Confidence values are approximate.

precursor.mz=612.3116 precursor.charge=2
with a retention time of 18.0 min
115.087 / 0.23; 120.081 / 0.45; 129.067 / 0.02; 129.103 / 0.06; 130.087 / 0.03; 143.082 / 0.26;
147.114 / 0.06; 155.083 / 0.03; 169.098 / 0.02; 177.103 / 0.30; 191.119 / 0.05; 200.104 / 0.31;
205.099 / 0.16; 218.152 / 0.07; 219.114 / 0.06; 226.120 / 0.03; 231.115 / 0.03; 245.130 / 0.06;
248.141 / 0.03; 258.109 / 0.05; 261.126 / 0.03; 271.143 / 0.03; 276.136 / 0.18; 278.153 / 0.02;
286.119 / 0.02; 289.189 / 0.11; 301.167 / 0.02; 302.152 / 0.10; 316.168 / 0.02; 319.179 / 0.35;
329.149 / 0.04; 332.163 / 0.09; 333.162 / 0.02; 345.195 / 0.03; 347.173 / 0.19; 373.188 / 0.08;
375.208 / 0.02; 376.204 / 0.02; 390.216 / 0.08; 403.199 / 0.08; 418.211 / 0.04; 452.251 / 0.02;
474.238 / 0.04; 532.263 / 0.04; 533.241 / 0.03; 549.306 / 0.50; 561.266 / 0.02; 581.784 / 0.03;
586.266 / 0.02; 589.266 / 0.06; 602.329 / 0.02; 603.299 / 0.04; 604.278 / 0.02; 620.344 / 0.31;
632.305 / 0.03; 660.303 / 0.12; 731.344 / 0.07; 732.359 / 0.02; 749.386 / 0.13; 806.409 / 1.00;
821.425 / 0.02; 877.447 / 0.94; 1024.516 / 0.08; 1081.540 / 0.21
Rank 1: AAGFAGEAPYAAK 99%
Modified residues: none
Monoisotopic mass: 1222.5982 Da
Matched intensity: 87%
Order taken from the database: none
Fragment matches:
806.409,y8
877.447,y9
549.306,y5
120.081,imm(F)
319.179,a4
620.344,y6
200.104,b3
177.103,internal-GF-CO
143.082,b2
115.087,a2
1081.540,y11
347.173,b4
276.136,internal-AGF
205.099,internal-GF
749.386,y7
289.189,y3
332.163,internal-APY
390.216,a5
403.199,internal-APYA
1024.516,y10
218.152,y2
129.103,y1-H2O
147.114,y1
219.114,internal-FA
191.119,internal-FA-CO
258.109,internal-AGE
329.149,internal-AGEA
418.211,b5
603.299,precursor-H2O(2+)
532.263,y11-H2O(2+)
130.087,y1-NH3
261.126,internal-PY
604.278,b7
452.251,y4
732.359,y7-NH3
586.266,b7-H2O
169.098,internal-AP
129.067,internal-AG

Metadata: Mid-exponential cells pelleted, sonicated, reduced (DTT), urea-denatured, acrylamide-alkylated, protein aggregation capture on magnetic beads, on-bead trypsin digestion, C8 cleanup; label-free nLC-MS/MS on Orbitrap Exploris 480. Experimental condition: material: cells; genotype: wild type; treatment: electron donor: ethanol; dose: 20 mM; medium: sulfate basal medium with cobalt and vitamin B12; time: mid-exponential phase. Proteins were proteolysed with trypsin. The instrument in this experiment was Orbitrap Exploris 480; ions were fragmented by HCD.